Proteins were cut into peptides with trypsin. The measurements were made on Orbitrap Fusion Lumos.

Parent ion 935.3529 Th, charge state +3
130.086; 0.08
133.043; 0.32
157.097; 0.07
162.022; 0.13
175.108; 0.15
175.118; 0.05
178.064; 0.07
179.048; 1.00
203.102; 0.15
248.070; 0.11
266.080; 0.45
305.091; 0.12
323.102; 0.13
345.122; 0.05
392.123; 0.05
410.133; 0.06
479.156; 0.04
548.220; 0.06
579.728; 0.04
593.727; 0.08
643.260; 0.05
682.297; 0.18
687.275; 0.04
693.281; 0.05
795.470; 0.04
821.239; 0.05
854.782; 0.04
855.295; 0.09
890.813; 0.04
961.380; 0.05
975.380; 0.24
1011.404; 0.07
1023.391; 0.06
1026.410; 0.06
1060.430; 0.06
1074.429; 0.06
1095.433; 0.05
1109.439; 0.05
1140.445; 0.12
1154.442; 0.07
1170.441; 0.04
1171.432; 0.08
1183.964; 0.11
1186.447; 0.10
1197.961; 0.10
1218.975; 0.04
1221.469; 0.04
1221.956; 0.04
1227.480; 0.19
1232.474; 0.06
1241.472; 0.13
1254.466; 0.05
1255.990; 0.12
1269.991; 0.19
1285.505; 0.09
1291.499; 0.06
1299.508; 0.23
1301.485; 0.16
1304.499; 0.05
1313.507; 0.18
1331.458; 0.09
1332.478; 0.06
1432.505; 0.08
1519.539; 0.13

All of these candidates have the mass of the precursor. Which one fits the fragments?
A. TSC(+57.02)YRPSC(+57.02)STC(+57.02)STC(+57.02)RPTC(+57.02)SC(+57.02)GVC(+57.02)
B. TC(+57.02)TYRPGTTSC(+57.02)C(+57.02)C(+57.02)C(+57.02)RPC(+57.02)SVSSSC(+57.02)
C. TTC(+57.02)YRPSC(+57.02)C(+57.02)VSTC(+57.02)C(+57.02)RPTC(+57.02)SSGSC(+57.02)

C = TTC(+57.02)YRPSC(+57.02)C(+57.02)VSTC(+57.02)C(+57.02)RPTC(+57.02)SSGSC(+57.02). The counts of b and y ions that match are 2 for A, 10 for B and 26 for C.

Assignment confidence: secure, 99%
Interpreted peaks:
* 179.048 = y1
* 266.080 = y2
* 133.043 = Imm-C(cam)
* 975.380 = b15 2+
* 1269.991 = b21 2+
* 1313.507 = b22 2+
* 682.297 = b5
* 1301.485 = y21 2+
* 203.102 = b2
* 175.108 = a2
* 1241.472 = b20 2+
* 323.102 = y3
* 1519.539 = y13
* 305.091 = y3-H2O
* 248.070 = y2-H2O
* 1197.961 = b19 2+
* 1186.447 = b9
* 1331.458 = y11
* 1285.505 = b10
* 855.295 = y8
* 1171.432 = y10
* 1432.505 = y12
* 593.727 = b9 2+
* 1154.442 = b18 2+
* 1011.404 = y9
* 1026.410 = b8
* 1232.474 = b20-H2O 2+
* 410.133 = y4
* 1074.429 = b17 2+
* 1304.499 = b22-H2O 2+
* 643.260 = b10 2+
* 392.123 = y4-H2O
* 345.122 = b3-H2O
* 1221.469 = y20 2+
* 479.156 = y5-H2O